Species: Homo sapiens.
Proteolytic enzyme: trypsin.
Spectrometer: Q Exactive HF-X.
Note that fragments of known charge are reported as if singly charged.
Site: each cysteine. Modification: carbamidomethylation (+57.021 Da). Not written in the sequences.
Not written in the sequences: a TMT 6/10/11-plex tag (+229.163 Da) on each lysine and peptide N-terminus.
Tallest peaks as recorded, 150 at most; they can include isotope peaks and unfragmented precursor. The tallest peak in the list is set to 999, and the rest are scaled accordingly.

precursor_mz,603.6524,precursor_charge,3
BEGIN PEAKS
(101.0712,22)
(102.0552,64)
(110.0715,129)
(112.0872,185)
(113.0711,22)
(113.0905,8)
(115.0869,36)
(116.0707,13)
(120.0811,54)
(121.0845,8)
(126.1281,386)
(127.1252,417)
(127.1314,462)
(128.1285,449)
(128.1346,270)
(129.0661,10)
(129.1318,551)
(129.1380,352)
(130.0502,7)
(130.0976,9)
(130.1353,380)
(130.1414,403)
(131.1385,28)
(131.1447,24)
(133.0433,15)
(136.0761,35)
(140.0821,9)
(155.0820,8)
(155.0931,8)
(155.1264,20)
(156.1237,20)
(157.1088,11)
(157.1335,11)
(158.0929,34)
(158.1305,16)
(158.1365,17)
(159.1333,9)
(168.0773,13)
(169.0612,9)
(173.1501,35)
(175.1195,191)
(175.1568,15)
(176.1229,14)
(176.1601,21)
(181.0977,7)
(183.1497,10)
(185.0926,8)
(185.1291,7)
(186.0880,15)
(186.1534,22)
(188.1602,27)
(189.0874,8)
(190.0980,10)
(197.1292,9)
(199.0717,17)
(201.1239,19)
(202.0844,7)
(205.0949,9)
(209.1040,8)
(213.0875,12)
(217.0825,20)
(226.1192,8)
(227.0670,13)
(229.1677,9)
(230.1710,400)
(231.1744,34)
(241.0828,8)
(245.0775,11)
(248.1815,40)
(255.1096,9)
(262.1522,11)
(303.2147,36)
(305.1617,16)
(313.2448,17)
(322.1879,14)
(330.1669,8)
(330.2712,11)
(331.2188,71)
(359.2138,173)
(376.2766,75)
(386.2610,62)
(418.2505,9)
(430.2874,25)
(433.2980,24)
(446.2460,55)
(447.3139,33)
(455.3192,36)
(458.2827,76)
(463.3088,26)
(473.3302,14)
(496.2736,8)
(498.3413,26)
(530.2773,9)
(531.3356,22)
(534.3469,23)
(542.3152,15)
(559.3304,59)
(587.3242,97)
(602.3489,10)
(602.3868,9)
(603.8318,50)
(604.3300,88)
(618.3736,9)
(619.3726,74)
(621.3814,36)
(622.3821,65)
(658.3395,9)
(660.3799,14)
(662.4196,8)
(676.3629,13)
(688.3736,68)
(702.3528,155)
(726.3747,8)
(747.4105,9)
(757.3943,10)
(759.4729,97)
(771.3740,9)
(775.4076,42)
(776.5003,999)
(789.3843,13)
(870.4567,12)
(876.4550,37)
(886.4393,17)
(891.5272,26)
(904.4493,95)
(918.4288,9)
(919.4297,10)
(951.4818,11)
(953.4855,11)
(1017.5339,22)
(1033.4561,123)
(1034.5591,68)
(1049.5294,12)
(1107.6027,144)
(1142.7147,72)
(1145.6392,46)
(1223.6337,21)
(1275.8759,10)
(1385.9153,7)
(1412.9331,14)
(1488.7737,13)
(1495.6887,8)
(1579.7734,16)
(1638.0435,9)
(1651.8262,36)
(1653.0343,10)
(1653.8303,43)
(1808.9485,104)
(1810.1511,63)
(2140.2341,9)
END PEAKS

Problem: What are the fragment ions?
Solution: 102.06 (Imm-E), 112.09 (Imm-R-NH3), 113.09 (Imm-R-NH3 M+1), 120.08 (Imm-F), 121.08 (Imm-F M+1), 126.13 (tag reporter), 127.13 (tag reporter), 127.13 (tag reporter), 128.13 (tag reporter), 128.13 (tag reporter), 129.13 (tag reporter), 129.14 (tag reporter), 130.14 (tag reporter), 130.14 (tag reporter), 131.14 (tag reporter), 131.14 (tag reporter), 157.11 (y1-H2O), 158.09 (y1-NH3), 175.12 (y1), 176.12 (y1 M+1), 185.09 (internal DP-CO), 189.09 (internal SE-CO), 199.07 (internal SE-H2O), 213.09 (internal DP), 217.08 (internal SE), 227.07 (internal EN[Deamidated]-H2O), 230.17 (whole tag), 231.17 (whole tag M+1), 245.08 (internal EN[Deamidated]), 305.16 (y2-NH3), 322.19 (y2), 331.22 (a1), 359.21 (b1), 430.29 (a2), 455.32 (internal PK), 458.28 (b2), 559.33 (a3), 587.32 (b3), 602.39 (internal PKF), 662.42 (y3-NH3), 702.35 (b4), 759.47 (y4-NH3), 771.37 (b5-H2O), 776.50 (y4), 789.38 (b5), 891.53 (y5), 918.43 (b6), 919.43 (b6 M+1), 1033.46 (b7), 1107.60 (y7), 1808.95 (prec)

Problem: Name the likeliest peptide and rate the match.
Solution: EVEN[Deamidated]SEDPKFR
ID confidence: very high
Close rivals: -

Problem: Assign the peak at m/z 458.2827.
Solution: m/z 458.2827 = b2; the first 2 residues (EV), charge 1+.

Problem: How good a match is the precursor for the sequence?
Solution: The calculated m/z is 603.6525, so the error is -0.2 ppm.